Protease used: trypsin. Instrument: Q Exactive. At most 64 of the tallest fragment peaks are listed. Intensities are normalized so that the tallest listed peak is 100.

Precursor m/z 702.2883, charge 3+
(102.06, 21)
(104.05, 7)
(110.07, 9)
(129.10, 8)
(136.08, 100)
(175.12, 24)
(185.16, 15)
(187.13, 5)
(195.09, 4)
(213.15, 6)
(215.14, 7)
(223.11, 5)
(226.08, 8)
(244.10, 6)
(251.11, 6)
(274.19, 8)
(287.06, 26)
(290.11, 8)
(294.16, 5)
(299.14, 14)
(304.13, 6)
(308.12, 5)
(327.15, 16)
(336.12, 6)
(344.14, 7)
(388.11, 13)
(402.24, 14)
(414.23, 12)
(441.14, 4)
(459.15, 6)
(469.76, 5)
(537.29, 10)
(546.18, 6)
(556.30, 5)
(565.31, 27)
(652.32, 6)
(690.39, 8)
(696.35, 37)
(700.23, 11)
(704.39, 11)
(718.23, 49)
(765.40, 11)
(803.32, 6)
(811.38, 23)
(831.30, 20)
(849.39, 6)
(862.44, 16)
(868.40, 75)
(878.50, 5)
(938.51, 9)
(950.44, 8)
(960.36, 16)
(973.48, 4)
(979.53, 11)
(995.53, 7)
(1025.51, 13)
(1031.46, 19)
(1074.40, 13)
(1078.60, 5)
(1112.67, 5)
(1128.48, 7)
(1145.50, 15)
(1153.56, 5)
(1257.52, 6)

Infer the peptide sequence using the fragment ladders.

From precursor m/z 702.2883 and charge 3+, the neutral mass comes to 2103.843 Da.

y series, reading in from the C-terminus, initial value water plus a proton (19.018):
y1 175.12: +156.10 = R
y2 274.19: +99.07 = V
y3 402.24: +128.05 = Q
y4 565.31: +163.07 = Y
y5 696.35: +131.04 = M
y6 811.38: +115.03 = D
y7 868.40: +57.02 = G
y8 1031.46: +163.06 = Y
y9 1145.50: +114.04 = N
The whole peptide (MH+) lies 959.35 above the last y ion, matching residues not identified by this step

b ions in order from the N-terminus, measured from a proton (1.007):
b2 287.06: +286.05 = possibly C(+45.99) + H (order not shown)
b3 388.11: +101.05 = T
b4 459.15: +71.04 = A
b5 546.18: +87.03 = S
b7 718.23: +172.05 = possibly D + G (order not shown)
b8 831.30: +113.07 = L/I
b9 960.36: +129.06 = E
b10 1074.40: +114.04 = N

These singly charged ions give only part of the sequence: <gap 286.05>TAS<gap 172.05>LENYGDMYQVR. L stands for leucine or isoleucine, which have the same mass.

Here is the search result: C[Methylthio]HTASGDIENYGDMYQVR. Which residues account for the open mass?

C[Methylthio]H accounts for the 286.05 gap (calc. 286.056).
GD accounts for the 172.05 gap (calc. 172.048).
The whole peptide comes to 2103.845 Da, against 2103.843 measured.

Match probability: 99%
Annotation: [(102.06, "imm E"), (104.05, "imm M"), (110.07, "imm H"), (136.08, "imm Y"), (175.12, "y1"), (274.19, "y2"), (287.06, "b2"), (336.12, "YGD internal"), (388.11, "b3"), (402.24, "y3"), (441.14, "b4-H2O"), (459.15, "b4"), (546.18, "b5"), (565.31, "y4"), (696.35, "y5"), (718.23, "b7"), (803.32, "a8"), (811.38, "y6"), (831.30, "b8"), (868.40, "y7"), (960.36, "b9"), (1031.46, "y8"), (1074.40, "b10"), (1128.48, "y9-NH3"), (1145.50, "y9"), (1257.52, "y10-NH3")]
Further peaks fit a co-eluting peptide: YYVTIIDAPGHR, 2+, precursor 702.87. Ions: y5 537.29, y6 652.32, y7 765.40, y9 979.53, y10 1078.60